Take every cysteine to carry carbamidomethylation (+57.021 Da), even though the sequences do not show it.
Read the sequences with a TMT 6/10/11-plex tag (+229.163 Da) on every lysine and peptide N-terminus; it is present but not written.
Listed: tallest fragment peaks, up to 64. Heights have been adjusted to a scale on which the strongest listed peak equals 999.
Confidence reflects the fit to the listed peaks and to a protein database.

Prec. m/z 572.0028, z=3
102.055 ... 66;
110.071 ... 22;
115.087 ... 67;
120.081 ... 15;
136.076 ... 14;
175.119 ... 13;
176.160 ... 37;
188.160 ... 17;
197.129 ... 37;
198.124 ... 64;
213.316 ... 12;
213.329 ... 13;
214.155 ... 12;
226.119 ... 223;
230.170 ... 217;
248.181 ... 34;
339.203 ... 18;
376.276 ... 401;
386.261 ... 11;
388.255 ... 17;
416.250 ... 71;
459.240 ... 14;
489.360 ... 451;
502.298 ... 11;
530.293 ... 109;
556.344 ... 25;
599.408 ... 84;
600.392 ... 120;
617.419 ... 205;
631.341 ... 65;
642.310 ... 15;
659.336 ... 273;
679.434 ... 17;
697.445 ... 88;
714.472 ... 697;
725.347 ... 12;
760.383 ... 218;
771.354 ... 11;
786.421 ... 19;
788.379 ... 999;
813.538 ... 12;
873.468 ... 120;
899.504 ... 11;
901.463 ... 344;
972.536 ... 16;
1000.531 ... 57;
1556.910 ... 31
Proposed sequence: WNEEIVPQIK
Estimated probability: 99%
Next best: nothing close
Mods: only the fixed ones; Formula: C74[13C]8H130N16[15N]2O21; Precursor mass error: -0.1 ppm; Bonds covered: 9 of 9; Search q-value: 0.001
Fragment assignments: 102.055 (immonium E) | 197.129 (internal VP) | 198.124 (internal PQ-CO) | 226.119 (internal PQ) | 230.170 (cleaved tag) | 339.203 (internal PQI) | 376.276 (y1) | 388.255 (a1) | 416.250 (b1) | 489.360 (y2) | 502.298 (a2) | 530.293 (b2) | 599.408 (y3-H2O) | 600.392 (y3-NH3) | 617.419 (y3) | 631.341 (a3) | 642.310 (b3-NH3) | 659.336 (b3) | 697.445 (y4-NH3) | 714.472 (y4) | 760.383 (a4) | 771.354 (b4-NH3) | 788.379 (b4) | 813.538 (y5) | 873.468 (a5) | 901.463 (b5) | 972.536 (a6) | 1000.531 (b6)

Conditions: Organism of origin: Homo sapiens. Sample details: material: esophageal biopsy; multiplexed: Barrett's esophagus, paired adjacent normal and non-Barrett's control biopsies. Peptides were generated by digestion with trypsin. Instrument of acquisition: Q Exactive HF-X. Fragment peaks have been charge-reduced to 1+ wherever their charge could be determined.